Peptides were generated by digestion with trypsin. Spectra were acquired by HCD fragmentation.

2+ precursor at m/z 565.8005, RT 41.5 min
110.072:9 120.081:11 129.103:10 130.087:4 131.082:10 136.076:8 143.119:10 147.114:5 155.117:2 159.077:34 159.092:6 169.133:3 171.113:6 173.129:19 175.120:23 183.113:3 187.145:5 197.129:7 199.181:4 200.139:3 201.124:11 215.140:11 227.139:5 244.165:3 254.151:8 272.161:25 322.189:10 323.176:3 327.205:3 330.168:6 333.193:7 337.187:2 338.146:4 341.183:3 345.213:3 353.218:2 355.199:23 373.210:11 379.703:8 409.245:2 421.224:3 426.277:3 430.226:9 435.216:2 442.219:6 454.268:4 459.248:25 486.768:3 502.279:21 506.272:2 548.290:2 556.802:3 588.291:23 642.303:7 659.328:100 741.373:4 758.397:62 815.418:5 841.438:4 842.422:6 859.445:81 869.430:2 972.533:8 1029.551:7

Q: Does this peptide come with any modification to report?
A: No, none.

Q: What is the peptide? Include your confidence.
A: {"TGLTVAEHFR": "confident, 99%"}

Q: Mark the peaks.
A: 110.072 -> Imm-H, 120.081 -> Imm-F, 131.082 -> a2, 143.119 -> internal-GL-28, 159.077 -> b2, 171.113 -> internal-GL, 173.129 -> internal-TV-28, 175.120 -> y1, 183.113 -> internal-TV-18, 187.145 -> internal-LT-28, 197.129 -> internal-LT-18, 201.124 -> internal-TV, 215.140 -> internal-LT, 244.165 -> a3, 254.151 -> b3-18, 272.161 -> b3, 322.189 -> y2, 330.168 -> y5^2, 338.146 -> internal-AEH, 345.213 -> a4, 355.199 -> b4-18, 373.210 -> b4, 379.703 -> y6^2, 421.224 -> y7-18^2, 430.226 -> y7^2, 442.219 -> y3-17, 454.268 -> b5-18, 459.248 -> y3, 486.768 -> y8^2, 506.272 -> y9-18^2, 556.802 -> precursor-18^2, 588.291 -> y4, 642.303 -> y5-17, 659.328 -> y5, 741.373 -> y6-17, 758.397 -> y6, 841.438 -> y7-18, 842.422 -> y7-17, 859.445 -> y7, 972.533 -> y8, 1029.551 -> y9

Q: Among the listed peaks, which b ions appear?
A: b2, b3 and b4.

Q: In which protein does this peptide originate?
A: ATP synthase subunit beta (LOC123182954, A0A3B5Y5K9), residues 310 to 319 (other genes whose proteins hold it: 9).

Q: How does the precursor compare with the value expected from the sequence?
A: Against the calculated m/z of 565.8013, the error is -1.4 ppm.